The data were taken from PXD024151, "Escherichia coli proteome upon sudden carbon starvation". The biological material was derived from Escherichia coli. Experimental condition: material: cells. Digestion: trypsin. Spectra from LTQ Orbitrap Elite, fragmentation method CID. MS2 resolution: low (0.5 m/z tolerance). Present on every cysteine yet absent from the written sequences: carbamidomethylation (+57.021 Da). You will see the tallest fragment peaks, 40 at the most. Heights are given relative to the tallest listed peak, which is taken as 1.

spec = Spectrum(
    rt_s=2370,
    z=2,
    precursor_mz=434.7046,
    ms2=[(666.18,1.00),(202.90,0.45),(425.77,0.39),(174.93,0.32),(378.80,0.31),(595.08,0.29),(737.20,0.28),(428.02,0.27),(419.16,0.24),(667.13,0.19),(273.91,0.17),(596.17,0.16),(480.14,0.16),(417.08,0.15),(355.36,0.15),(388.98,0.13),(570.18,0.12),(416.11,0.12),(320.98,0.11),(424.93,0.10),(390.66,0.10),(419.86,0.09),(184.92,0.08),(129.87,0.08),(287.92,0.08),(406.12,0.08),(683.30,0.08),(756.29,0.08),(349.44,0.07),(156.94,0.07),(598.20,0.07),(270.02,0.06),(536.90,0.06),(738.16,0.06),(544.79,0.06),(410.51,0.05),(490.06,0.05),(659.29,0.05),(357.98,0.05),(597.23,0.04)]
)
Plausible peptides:
* MAADTFGR (high)
PTMs: none; Error: +4.3 ppm; Cleavages seen: 5 of 7; Source protein: Protease 3 (ptrA, Q8X6M8); Position in protein: 247-254; Organism: Escherichia coli; Observed mass: 867.395 Da; Stretches of unproven order: F6-R8
Peak annotations:
* 156.94 = y_1-H2O
* 174.93 = y_1 or a_2
* 184.92 = b_2-H2O
* 202.90 = b_2
* 273.91 = b_3
* 388.98 = b_4
* 425.77 = p-H2O²⁺
* 480.14 = y_4
* 490.06 = b_5
* 595.08 = y_5
* 666.18 = y_6
* 667.13 = y_6 isotope
* 737.20 = y_7
* 738.16 = y_7 isotope